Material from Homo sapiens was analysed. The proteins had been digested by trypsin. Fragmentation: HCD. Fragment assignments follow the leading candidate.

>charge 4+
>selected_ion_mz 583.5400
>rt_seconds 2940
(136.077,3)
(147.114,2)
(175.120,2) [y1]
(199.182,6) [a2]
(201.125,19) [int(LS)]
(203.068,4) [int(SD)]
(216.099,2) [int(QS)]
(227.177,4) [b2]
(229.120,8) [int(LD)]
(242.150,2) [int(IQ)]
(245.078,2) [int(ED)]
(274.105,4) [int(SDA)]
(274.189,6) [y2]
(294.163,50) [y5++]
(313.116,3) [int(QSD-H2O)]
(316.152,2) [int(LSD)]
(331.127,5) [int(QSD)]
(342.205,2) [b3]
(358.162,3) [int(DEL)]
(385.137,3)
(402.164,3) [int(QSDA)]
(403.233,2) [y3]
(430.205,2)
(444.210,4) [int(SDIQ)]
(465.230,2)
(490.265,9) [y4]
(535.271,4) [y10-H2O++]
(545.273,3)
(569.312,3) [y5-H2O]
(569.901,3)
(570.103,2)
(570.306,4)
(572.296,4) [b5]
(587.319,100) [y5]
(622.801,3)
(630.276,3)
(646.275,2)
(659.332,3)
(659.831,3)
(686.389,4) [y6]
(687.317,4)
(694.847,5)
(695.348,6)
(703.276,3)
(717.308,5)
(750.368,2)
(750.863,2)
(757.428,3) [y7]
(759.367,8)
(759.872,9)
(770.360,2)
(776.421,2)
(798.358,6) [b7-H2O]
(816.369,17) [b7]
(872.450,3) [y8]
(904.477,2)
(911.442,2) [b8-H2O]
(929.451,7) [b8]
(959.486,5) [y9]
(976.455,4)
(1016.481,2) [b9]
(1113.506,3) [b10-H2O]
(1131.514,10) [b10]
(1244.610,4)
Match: LLDTEDELSDIQSDAVPSEVR 99%
Modifications: none; Elemental formula: C97H159N25O41; Calculated mass: 2330.1125 Da; Mass error: +7.9 ppm; Intensity explained: 77%; Source protein: Dual specificity calcium/calmodulin-dependent 3',5'-cyclic nucleotide phosphodiesterase 1C (PDE1C, Q14123); Residues: 83-103; Organism: Homo sapiens; Observed mass: 2330.131 Da; Order not fixed by the main ion series: T4-E5, D6-E7, I11-Q12